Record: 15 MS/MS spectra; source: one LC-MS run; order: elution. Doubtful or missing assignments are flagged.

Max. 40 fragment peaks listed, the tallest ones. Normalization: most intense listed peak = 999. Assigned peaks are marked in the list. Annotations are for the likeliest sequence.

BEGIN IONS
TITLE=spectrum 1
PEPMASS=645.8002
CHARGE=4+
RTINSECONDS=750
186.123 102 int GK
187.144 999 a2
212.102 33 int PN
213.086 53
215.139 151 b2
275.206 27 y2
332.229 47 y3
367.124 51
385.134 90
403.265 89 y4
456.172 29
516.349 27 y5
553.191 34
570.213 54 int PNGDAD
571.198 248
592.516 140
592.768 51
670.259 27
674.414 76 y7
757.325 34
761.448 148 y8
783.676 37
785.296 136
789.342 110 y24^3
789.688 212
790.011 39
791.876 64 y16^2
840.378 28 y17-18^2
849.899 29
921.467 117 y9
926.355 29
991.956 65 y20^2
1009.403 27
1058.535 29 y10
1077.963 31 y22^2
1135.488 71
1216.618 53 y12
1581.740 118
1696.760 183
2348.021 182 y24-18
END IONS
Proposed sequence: TIPNGDADVDGN(+0.98)GHGTHC(+57.02)SGTIAGKK
Estimated confidence: probable, 90%
Chemical formula: C104H166N34O41S
Calculated mass: 2579.1670 Da
Source protein: Uncharacterized protein (SMACR_01351, A0A8S8ZR45)

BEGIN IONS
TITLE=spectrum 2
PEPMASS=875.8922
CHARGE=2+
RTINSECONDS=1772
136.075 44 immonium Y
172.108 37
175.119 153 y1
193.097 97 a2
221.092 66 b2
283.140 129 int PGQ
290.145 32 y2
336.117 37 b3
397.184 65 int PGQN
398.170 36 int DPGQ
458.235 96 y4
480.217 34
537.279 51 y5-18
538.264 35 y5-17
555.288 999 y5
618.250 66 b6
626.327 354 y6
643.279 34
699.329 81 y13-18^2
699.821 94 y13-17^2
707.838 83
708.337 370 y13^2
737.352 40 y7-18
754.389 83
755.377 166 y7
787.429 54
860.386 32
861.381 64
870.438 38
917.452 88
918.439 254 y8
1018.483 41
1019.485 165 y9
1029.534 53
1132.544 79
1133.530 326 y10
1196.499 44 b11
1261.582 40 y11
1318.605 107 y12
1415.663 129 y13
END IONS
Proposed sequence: GYDPGQNTYQ(+0.98)APPADR
Estimated confidence: possible, 55%
Not ruled out: GYDPGQN(+0.98)TYQAPPADR (unlikely, 30%)
Source protein: Aconitate hydratase, mitochondrial (SMACR_03518, A0A8S9A201)

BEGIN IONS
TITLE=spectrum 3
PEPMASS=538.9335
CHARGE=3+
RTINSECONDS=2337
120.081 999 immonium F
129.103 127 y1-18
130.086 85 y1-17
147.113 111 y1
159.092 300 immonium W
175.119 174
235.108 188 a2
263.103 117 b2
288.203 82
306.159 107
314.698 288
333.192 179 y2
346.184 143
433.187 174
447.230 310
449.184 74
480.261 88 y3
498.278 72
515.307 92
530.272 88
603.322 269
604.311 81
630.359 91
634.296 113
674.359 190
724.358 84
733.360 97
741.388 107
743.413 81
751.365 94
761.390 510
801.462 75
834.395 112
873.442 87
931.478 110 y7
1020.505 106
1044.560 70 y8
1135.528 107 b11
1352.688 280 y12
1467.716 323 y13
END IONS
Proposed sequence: FN(+0.98)GGGHINHSLFWK
Estimated confidence: probable, 95%
Chemical formula: C76H103N21O19
Calculated mass: 1613.7739 Da
Source protein: Superoxide dismutase (SMACR_03915, A0A8S9A464)

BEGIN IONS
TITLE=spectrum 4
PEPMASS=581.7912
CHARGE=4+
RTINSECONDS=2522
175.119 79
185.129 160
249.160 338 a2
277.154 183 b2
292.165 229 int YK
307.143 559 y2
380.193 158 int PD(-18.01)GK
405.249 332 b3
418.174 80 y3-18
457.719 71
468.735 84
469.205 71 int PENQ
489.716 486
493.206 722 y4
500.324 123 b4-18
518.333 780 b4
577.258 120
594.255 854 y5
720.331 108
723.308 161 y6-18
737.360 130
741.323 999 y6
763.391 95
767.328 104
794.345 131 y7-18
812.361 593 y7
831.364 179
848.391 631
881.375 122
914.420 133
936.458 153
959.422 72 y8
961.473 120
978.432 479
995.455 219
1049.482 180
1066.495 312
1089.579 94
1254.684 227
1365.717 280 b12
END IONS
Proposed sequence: IYKIPD(-18.01)GKPENQFAFTGEC(+57.02)K
Estimated confidence: unlikely, 35%

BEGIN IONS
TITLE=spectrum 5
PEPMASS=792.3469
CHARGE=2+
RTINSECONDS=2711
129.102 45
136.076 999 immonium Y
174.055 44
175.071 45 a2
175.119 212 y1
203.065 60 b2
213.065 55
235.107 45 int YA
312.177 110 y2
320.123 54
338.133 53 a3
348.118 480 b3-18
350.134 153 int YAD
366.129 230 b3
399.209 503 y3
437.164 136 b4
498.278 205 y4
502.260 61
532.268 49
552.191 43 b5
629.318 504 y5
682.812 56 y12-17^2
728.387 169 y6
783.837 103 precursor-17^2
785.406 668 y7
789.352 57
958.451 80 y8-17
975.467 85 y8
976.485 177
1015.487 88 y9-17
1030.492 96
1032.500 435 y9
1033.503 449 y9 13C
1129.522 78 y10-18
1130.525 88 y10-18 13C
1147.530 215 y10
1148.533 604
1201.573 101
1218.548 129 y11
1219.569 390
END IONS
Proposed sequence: DSYADGW(+3.99)GVMVSHR
Estimated confidence: probable, 90%
Chemical formula: C67H98N20O23S
Calculated mass: 1582.6834 Da
Source protein: Enolase (SMACR_00379, A0A8S8ZQ61)

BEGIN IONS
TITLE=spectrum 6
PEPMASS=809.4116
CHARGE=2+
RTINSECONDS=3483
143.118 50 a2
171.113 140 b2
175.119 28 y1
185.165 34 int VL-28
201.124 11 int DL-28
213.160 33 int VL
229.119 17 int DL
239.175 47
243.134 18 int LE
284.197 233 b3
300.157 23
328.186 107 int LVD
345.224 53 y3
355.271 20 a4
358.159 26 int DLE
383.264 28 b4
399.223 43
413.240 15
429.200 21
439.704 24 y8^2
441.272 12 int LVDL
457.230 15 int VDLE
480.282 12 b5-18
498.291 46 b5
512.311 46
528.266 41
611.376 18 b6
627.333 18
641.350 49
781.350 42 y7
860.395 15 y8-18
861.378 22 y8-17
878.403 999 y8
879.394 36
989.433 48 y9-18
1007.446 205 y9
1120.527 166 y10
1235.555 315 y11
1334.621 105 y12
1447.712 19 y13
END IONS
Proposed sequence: AVLVDLEPGTM(+31.99)DAVR
Estimated confidence: probable, 85%
Chemical formula: C68H116N18O25S
Calculated mass: 1616.8080 Da
Source protein: Tubulin beta chain (SMACR_00640, A0A8S8ZB69)

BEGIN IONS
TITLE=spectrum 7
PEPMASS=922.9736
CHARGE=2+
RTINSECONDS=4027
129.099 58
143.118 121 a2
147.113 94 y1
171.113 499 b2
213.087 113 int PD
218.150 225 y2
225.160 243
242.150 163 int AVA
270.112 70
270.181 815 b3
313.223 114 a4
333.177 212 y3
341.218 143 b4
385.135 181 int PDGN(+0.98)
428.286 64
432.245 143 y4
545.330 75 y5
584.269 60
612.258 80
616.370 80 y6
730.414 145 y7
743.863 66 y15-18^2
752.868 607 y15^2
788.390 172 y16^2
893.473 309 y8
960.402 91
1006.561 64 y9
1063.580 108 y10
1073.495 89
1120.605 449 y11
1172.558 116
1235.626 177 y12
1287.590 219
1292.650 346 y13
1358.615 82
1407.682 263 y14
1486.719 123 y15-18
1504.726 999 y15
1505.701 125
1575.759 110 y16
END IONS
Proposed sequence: VAVAPDGN(+0.98)GGIYNALVDAK
Estimated confidence: confident, 99%
Chemical formula: C81H129N21O28
Calculated mass: 1843.9316 Da
Source protein: UDP-N-acetylglucosamine diphosphorylase (SMACR_12608, A0A8S9A7S6)

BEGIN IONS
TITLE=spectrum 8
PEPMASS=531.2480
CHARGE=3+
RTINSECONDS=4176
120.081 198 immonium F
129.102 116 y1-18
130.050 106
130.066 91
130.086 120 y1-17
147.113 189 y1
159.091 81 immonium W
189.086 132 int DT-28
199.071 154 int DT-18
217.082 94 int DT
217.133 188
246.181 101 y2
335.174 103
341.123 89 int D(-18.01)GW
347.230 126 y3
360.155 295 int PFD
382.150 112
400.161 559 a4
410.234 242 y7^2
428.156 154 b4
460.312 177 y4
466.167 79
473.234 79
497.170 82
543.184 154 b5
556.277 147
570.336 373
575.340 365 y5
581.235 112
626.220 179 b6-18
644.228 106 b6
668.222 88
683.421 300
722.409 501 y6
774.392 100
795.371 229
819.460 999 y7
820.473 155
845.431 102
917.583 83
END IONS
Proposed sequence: SD(-18.01)GWDTEPFDLTVK
Estimated confidence: possible, 50%
Not ruled out: SDGWD(-18.01)TEPFDLTVK (unlikely, 25%); S(-18.01)DGWDTEPFDLTVK (unlikely, 10%)
Source protein: Peptidase M20 dimerisation domain-containing protein (SMACR_06937, A0A8S8ZS56)

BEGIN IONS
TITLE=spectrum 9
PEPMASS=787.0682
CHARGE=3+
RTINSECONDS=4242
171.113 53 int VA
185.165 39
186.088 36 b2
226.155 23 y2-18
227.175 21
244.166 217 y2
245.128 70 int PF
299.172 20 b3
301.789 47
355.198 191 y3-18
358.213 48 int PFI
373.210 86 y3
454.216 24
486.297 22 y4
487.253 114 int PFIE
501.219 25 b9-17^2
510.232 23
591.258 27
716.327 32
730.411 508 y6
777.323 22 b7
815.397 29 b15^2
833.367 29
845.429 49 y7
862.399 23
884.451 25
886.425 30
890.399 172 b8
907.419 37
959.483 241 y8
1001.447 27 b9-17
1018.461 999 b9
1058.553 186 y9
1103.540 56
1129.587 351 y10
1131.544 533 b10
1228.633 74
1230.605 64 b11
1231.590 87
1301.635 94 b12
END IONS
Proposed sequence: NAIEHD(-18.01)DIQIVAVNDPFIEPK
Estimated confidence: possible, 40%
Not ruled out: NAIEHDD(-18.01)IQIVAVNDPFIEPK (possible, 40%); NAIE(-18.01)HDDIQIVAVNDPFIEPK (unlikely, 5%)
Source protein: Glyceraldehyde-3-phosphate dehydrogenase (GPD, Q8WZN0)

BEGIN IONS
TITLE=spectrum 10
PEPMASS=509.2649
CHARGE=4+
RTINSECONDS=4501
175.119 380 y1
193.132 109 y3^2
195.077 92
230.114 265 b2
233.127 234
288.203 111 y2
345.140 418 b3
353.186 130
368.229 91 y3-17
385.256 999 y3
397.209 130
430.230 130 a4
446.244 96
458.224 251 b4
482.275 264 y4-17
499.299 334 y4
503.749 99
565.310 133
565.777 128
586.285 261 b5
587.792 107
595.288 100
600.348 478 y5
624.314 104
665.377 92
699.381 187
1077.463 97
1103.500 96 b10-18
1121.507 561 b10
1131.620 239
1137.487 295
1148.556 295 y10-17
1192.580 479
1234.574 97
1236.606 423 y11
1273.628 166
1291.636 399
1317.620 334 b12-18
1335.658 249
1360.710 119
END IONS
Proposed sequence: TQDIQLVADDLTVTNPIR, carrying a sodium ion in place of a proton (+21.982 Da) at an undetermined site
Estimated confidence: probable, 90%
Source protein: Enolase (SMACR_00379, A0A8S8ZQ61)

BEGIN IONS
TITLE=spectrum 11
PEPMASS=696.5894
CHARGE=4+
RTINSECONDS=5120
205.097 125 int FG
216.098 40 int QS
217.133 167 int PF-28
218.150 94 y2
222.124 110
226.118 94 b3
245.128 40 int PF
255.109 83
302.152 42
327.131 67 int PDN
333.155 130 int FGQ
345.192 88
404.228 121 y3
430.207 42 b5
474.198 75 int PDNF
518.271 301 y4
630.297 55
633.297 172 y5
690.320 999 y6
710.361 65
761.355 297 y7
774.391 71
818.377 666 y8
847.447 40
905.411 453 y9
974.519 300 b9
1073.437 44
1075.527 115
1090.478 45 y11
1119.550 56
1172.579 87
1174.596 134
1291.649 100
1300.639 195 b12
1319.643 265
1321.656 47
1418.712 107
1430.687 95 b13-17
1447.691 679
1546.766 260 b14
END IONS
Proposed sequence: AGPFGQLFRPDNFVFGQSGAGN(+0.98)NWAK
Estimated confidence: probable, 90%
Not ruled out: AGPFGQLFRPDNFVFGQSGAGNN(+0.98)WAK (unlikely, 10%)
Chemical formula: C128H179N35O36
Calculated mass: 2782.3252 Da
Source protein: Tubulin beta chain (SMACR_00640, A0A8S8ZB69)

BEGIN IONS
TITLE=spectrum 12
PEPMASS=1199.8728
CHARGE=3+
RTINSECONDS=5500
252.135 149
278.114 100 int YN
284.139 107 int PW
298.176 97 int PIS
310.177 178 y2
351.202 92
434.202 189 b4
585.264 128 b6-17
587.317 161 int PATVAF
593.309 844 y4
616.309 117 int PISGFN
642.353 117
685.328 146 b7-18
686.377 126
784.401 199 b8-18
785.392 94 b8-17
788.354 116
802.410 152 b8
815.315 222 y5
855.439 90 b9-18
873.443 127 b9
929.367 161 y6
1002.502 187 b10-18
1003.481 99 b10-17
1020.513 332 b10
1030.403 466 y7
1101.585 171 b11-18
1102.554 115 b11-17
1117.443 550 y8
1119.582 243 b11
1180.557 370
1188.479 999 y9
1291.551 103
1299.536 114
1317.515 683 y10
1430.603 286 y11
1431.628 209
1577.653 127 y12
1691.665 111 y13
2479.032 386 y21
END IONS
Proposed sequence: VGYNPATVAFVPISGFNGDNM(+15.99)LEASTNC(+119.00)PWYK
Estimated confidence: probable, 90%
Chemical formula: C160H233N39O50S3
Calculated mass: 3596.6051 Da
Source protein: Elongation factor 1-alpha (TEF, Q09069)

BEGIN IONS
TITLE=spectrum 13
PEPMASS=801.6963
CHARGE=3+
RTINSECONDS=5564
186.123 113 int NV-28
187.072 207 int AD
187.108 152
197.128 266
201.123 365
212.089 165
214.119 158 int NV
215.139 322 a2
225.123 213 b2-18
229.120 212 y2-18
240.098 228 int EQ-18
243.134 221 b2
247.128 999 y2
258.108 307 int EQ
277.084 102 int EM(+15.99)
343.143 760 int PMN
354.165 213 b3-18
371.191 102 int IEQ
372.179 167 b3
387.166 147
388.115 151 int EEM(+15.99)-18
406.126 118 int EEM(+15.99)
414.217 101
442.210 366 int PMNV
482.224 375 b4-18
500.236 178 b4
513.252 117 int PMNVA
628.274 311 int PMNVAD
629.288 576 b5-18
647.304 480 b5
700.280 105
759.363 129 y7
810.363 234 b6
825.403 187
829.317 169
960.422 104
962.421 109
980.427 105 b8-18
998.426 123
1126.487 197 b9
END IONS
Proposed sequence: EIEQFYSTQIEEM(+15.99)PMNVADL
Estimated confidence: probable, 85%
Chemical formula: C104H159N23O38S2
Calculated mass: 2402.0658 Da
Source protein: ATP-dependent RNA helicase eIF4A (SMACR_00367, A0A8S8ZRD4)

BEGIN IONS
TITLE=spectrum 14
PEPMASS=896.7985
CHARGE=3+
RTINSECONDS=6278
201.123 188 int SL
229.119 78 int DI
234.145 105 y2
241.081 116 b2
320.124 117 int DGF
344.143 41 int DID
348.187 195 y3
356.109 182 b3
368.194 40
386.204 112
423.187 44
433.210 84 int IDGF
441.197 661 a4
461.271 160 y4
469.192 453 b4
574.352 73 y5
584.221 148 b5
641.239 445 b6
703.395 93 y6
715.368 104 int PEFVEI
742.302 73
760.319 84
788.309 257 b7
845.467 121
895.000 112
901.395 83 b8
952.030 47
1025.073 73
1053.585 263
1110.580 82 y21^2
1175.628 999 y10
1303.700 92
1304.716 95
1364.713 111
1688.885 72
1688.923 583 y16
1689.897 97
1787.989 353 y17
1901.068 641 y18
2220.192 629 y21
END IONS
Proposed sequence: (-18.01)-EEDIDGFLVGGASLKPEFVEIINSK
Estimated confidence: likely, 75%

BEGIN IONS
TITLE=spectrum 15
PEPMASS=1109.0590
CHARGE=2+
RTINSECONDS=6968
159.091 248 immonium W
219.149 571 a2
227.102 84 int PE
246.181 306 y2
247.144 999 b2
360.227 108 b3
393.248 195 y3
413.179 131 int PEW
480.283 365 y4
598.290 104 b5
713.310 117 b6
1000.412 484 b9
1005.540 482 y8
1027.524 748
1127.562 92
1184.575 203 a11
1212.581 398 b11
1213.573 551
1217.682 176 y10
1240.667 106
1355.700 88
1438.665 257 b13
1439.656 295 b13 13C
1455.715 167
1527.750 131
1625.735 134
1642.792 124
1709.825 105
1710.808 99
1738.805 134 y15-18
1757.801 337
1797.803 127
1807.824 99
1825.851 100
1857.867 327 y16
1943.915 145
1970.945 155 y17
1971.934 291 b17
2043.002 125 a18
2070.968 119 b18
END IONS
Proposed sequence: VFITDDATDLVPEWLSFVK with a sodium ion in place of a proton (+21.982 Da) (unlocalised)
Estimated confidence: probable, 90%
Source protein: Histidine kinase/HSP90-like ATPase domain-containing protein (SMACR_04445, A0A8S8ZWW4)

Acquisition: The sample under study is from Sordaria macrospora. Proteins were digested with trypsin.